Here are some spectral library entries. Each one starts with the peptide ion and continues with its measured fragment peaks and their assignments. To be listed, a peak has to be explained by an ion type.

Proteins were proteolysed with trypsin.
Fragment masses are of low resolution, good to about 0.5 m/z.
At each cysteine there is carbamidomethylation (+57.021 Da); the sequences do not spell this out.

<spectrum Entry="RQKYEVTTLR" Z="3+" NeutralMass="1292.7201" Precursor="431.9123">
<mz>136.1 285.2 288.6 353.2 385.2 389.2 390.3 395.2 396.2 402.7 413.2 425.9 490.3 491.3 589.4 590.4 705.4 718.4</mz>
<rel_int>96 109 89 184 157 372 75 118 201 231 999 415 816 180 561 152 83 168</rel_int>
<annotation>"Imm-Y" "b(2)" "b(4)++" "b(5)++" "a(3)" "y(3)" "y(3) 13C" "b(3)-H2O" "b(3)-NH3" "b(6)++" "b(3)" "p-H2O+++" "y(4)" "y(4) 13C" "y(5)" "y(5) 13C" "b(5)" "y(6)"</annotation>
</spectrum>
Chance of being right: 99%

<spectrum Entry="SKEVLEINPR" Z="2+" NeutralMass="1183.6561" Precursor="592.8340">
<mz>216.1 272.2 327.1 345.2 386.2 444.2 499.3 539.3 557.3 558.4 583.8 628.4 629.4 668.3 686.4 741.4 742.4 781.4 799.4 800.4 840.4 913.5 969.5 970.3</mz>
<rel_int>146 99 64 146 234 284 311 89 393 65 547 598 61 69 146 931 80 60 200 86 701 105 999 59</rel_int>
<annotation>"b(2)" "y(2)" "b(3)-H2O" "b(3)" "y(3)" "b(4)" "y(4)" "b(5)-H2O" "b(5)" "b(5) 13C" "p-H2O++" "y(5)" "y(5) 13C" "b(6)-H2O" "b(6)" "y(6)" "y(6) 13C" "b(7)-H2O" "b(7)" "b(7) 13C" "y(7)" "b(8)" "y(8)" "y(8) 13C"</annotation>
</spectrum>
Chance of being right: 99%

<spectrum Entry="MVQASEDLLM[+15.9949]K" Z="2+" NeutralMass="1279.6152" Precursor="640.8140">
<mz>203.1 231.1 294.2 359.1 407.2 430.2 499.3 516.8 517.3 520.3 525.8 575.3 628.3 631.8 635.3 761.3 764.4 765.4 833.4 851.4 874.4 904.4 922.4 987.5 988.5 1033.4 1050.5 1051.5 1134.5</mz>
<rel_int>124 114 122 339 168 239 67 472 360 169 848 97 107 698 69 126 382 44 48 806 133 68 999 131 67 87 603 94 209</rel_int>
<annotation>"a(2)" "b(2)" "y(2)" "b(3)" "y(3)" "b(4)" "b(5)-H2O" "y(9)-H2O++" "b(5)" "y(4)" "y(9)++" "y(10)++" "b(6)-H2O" "p-H2O++" "y(5)" "b(7)" "y(6)" "y(6) 13C" "y(7)-H2O" "y(7)" "b(8)" "y(8)-H2O" "y(8)" "b(9)" "b(9) 13C" "y(9)-NH3" "y(9)" "y(9) 13C" "b(10)"</annotation>
</spectrum>
Chance of being right: 99%

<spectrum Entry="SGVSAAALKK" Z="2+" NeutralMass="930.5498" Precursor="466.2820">
<mz>147.2 244.2 275.2 303.2 313.2 331.1 344.7 384.2 388.3 394.2 422.8 457.3 459.4 530.4 531.4 544.2 601.5 639.4 657.3 688.4 689.4 787.5</mz>
<rel_int>49 86 41 183 40 40 76 50 44 237 85 539 736 257 47 54 273 65 109 999 47 51</rel_int>
<annotation>"y(1)" "b(3)" "y(2)" "a(4)" "b(4)-H2O" "b(4)" "y(7)++" "b(5)-H2O" "y(3)" "y(8)++" "y(9)++" "p-H2O++" "y(4)" "y(5)" "y(5) 13C" "b(7)" "y(6)" "b(8)-H2O" "b(8)" "y(7)" "y(7) 13C" "y(8)"</annotation>
</spectrum>
Chance of being right: 99%

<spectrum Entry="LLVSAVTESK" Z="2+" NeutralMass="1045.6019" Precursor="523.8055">
<mz>199.2 227.2 234.1 326.2 363.2 395.2 413.2 446.2 464.2 484.3 514.8 563.3 564.2 583.3 634.3 635.3 684.4 721.4 722.3 813.4 820.4 821.4</mz>
<rel_int>131 207 22 83 48 33 47 25 125 64 114 143 25 52 87 22 30 418 135 26 999 253</rel_int>
<annotation>"a(2)" "b(2)" "y(2)" "b(3)" "y(3)" "b(4)-H2O" "b(4)" "y(4)-H2O" "y(4)" "b(5)" "p-H2O++" "y(5)" "y(5) 13C" "b(6)" "y(6)" "y(6) 13C" "b(7)" "y(7)" "y(7) 13C" "b(8)" "y(8)" "y(8) 13C"</annotation>
</spectrum>
Chance of being right: 99%